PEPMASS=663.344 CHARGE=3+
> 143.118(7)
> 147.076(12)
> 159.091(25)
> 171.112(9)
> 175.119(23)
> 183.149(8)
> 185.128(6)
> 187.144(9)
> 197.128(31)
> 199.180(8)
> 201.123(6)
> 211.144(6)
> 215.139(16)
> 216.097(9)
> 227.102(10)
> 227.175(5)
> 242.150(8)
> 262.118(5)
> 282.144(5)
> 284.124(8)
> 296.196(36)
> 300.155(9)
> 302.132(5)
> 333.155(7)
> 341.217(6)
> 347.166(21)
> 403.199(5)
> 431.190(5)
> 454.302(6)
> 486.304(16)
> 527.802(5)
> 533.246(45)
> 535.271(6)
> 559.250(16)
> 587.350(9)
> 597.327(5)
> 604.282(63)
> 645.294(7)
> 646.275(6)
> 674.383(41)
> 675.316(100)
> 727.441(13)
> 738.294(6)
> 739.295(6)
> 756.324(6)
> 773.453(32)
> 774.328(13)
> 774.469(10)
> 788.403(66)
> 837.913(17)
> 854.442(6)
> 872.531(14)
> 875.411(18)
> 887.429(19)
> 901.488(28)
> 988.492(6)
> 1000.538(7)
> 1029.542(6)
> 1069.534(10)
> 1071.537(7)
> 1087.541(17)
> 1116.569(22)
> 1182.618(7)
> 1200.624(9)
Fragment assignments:
159.09,immonium W
175.12,y1+
185.13,LA internal
187.14,a2+
197.13,b2-H2O+
199.18,LL-CO internal
201.12,TV internal
215.14,b2+
216.10,QS internal
227.10,PE internal
227.18,LL internal
242.15,QL internal
284.12,PEG internal
296.20,b3-H2O+
333.16,GFQ internal
347.17,y3+
431.19,PEGF internal
533.25,y4+
559.25,PEGFQ internal
597.33,b6+
604.28,y5+
675.32,y6+
788.40,y7+
837.91,y15++
854.44,b8-H2O+
901.49,y8+
1029.54,y9+
1069.53,b10-H2O+
1087.54,b10+
1116.57,y10+
1182.62,b11-H2O+
1200.62,b11+
Possible peptides:
  LTVPEGFQSQLLAAWGDR (confidence 99%)
Mods: none | Theoretical neutral mass: 1987.0163 Da | Explained intensity: 66% | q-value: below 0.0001 | Residues whose order the peaks leave open: L1-T2, P4-G6, F7-Q8, G16-D17

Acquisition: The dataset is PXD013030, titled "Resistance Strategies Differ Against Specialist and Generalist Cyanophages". Conditions of this sample: organism: Synechococcus; treatment: cyanophage infection. Proteolytic enzyme: trypsin. Spectra were recorded on Q Exactive using HCD fragmentation.